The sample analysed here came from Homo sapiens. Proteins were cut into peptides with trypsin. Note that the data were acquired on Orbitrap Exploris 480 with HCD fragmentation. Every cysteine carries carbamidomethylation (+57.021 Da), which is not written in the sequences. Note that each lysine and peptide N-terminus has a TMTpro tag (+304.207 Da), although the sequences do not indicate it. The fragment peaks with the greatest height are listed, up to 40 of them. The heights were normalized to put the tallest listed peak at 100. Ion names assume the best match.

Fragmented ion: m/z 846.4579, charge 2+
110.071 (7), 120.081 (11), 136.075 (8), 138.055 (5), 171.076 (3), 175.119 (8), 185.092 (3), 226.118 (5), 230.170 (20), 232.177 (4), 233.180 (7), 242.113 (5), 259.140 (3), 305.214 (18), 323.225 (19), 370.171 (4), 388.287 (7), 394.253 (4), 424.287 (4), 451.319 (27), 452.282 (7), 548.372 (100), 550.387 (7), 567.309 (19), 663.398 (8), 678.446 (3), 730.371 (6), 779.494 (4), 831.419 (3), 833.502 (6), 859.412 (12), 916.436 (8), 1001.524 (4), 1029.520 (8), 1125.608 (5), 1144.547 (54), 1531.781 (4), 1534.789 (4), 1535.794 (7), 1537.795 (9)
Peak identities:
ion	m/z
imm. F	120.081
imm. Y	136.075
tag ion	305.214
a1	424.287
y1	451.319
b1	452.282
y2	548.372
b2	567.309
y3	663.398
b3	730.371
a4	831.419
y5	833.502
b4	859.412
b5	916.436
a6	1001.524
b6	1029.520
y7	1125.608
b7	1144.547
Candidate: FDYEGLDPK
Match confidence: 99%
Modified residues: only the fixed ones
Chemical formula: C66[13C]14H120N12[15N]4O23
Calculated monoisotopic mass: 1690.9063 Da
Precursor error: -3.0 ppm
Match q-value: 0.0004
From protein: Phosphoglucomutase-like protein 5 (PGM5, Q15124)
Position in protein: 433-441
Precursor neutral mass: 1690.901 Da